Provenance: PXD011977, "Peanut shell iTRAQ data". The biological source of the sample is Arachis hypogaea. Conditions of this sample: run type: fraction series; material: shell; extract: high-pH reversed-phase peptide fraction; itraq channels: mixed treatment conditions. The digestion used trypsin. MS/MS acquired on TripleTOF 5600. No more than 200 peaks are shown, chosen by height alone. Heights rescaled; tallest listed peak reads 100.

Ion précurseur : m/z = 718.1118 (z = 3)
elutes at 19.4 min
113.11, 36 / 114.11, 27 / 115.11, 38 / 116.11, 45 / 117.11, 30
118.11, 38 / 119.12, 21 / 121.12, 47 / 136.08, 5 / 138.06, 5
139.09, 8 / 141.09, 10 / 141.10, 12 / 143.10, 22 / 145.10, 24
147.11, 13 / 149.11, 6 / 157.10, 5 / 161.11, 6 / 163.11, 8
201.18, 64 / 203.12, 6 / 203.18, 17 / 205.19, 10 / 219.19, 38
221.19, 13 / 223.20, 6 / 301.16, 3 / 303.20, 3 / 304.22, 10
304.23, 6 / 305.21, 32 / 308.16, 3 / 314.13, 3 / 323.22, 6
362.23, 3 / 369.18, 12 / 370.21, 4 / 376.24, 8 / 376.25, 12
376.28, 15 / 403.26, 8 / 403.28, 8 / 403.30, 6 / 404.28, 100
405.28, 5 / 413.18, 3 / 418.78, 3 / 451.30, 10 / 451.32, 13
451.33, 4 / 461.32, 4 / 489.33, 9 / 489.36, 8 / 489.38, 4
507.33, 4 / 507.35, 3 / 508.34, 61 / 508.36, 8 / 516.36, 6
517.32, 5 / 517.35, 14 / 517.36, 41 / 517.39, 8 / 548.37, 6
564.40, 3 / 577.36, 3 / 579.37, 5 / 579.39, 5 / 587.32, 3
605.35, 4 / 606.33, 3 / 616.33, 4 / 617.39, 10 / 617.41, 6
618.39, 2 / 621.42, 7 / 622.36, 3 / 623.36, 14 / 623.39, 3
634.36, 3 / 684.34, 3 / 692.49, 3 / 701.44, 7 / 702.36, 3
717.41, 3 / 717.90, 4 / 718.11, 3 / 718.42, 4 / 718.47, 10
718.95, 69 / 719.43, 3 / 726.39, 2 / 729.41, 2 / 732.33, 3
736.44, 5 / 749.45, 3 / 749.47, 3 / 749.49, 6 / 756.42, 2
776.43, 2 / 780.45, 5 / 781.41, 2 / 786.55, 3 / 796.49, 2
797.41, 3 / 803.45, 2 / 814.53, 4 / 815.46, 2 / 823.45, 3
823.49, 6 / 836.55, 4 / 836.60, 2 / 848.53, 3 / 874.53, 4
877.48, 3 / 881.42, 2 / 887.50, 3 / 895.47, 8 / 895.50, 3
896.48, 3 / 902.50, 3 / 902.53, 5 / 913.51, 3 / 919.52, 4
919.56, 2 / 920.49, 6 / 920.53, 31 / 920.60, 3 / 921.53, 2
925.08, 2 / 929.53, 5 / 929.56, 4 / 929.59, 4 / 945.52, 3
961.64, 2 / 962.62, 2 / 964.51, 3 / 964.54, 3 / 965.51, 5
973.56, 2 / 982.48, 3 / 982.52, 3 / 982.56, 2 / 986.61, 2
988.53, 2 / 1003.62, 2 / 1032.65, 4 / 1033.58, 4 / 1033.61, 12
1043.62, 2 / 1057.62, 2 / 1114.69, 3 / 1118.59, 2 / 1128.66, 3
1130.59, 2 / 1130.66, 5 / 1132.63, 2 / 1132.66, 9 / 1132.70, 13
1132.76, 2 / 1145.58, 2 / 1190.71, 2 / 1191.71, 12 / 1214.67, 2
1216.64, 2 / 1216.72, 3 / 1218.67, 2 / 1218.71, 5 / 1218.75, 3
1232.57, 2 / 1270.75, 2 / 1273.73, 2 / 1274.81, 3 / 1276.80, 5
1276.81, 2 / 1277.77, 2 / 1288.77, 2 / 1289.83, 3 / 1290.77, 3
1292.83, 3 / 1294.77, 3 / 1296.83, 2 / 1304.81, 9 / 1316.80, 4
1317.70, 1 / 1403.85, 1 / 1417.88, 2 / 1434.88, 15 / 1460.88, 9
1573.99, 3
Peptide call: [iTRAQ8plex]-VK[iTRAQ8plex]PEEIVGIAGK[iTRAQ8plex]
Assignment confidence: 90%
Modified residues: an iTRAQ 8-plex tag on the N-terminus, an iTRAQ 8-plex tag on K2 and an iTRAQ 8-plex tag on K12
Formula: C77[13C]21H170N23[15N]3O26
Explained intensity: 36%
Protein match: NADH dehydrogenase [ubiquinone] iron-sulfur protein 1, mitochondrial (Ahy_A03g011295, A0A445DQB8)
Measured neutral mass: 2151.314 Da
Peak labels: 113.11 is reporter ion, 114.11 is reporter ion, 115.11 is reporter ion, 116.11 is reporter ion, 117.11 is reporter ion, 118.11 is reporter ion, 119.12 is reporter ion, 121.12 is reporter ion, 305.21 is whole tag, 376.28 is a1, 404.28 is b1, 405.28 is b1 M+1, 451.32 is y1, 508.34 is y2, 579.37 is y3, 749.49 is y5, 848.53 is y6, 961.64 is y7, 1191.71 is b5, 1276.80 is a6, 1304.81 is b6, 1403.85 is b7, 1460.88 is b8, 1573.99 is b9